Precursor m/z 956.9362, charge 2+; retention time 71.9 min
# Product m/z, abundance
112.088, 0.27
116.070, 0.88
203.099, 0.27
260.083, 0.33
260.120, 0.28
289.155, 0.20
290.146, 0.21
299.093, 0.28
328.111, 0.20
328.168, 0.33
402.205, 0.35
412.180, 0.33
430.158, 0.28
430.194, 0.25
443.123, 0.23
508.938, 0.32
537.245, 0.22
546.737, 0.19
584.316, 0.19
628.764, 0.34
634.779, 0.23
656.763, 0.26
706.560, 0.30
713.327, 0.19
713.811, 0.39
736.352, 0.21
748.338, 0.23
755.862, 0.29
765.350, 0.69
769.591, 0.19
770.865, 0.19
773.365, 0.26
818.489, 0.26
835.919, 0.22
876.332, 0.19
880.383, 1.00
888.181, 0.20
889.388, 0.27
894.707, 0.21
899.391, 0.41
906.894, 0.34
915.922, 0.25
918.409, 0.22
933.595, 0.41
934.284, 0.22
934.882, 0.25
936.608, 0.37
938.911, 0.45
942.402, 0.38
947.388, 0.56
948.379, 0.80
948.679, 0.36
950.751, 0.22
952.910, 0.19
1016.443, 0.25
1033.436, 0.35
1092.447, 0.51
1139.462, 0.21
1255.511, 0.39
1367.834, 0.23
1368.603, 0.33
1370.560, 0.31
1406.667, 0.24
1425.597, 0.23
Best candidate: DHADINVDPDYIGLDGSP
Confidence in the match: very high
Chemical formula: C82H121N21O32
Stretches of unproven order: D1-V7, P9-D10, L14-D15
Ions assigned: b8 = 880.383, y1 = 116.070, b7 = 765.350, b10 = 1092.447, b17^2+ = 899.391, b11 = 1255.511, b12 = 1368.603, y3 = 260.120, y2 = 203.099, b7-17 = 748.338, y9-18 = 918.409, internal DPD = 328.111, b10^2+ = 546.737, b13^2+ = 713.327

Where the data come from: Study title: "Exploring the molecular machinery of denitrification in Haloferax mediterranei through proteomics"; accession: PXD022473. Biological source: Haloferax mediterranei ATCC 33500. Sample conditions: strain: R-4 (ATCC 33500); material: membrane fraction (detergent micelles); genotype: wild type; treatment: anaerobic with 50 mM nitrate (denitrifying); time: 6 days anaerobic incubation; medium: 20% salt water with 0.5% yeast extract; extract: Triton X-100 solubilised membrane proteins; method: reversed-phase peptide LC, positive ESI QTOF, Auto MS/MS. The enzyme used for digestion was trypsin. Fragmentation mode: CID.